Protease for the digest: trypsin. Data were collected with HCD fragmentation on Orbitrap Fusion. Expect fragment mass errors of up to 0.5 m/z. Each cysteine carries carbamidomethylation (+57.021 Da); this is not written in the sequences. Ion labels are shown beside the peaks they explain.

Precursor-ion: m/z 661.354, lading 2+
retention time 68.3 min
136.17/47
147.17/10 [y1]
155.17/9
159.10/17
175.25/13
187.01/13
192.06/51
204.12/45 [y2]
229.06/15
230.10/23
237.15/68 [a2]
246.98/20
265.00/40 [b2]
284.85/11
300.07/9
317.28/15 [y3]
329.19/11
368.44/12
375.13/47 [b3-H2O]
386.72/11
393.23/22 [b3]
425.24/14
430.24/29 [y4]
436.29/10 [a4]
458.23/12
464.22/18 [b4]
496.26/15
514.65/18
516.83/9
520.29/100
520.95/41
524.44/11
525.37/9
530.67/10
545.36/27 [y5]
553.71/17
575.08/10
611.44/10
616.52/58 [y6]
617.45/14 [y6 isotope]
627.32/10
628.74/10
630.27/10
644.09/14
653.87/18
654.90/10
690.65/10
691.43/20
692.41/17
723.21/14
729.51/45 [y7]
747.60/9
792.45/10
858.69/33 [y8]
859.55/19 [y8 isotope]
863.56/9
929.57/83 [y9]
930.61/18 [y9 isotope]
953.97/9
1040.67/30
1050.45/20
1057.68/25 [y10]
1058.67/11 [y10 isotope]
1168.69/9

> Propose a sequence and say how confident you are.
YTQAELADLLGK, 0.99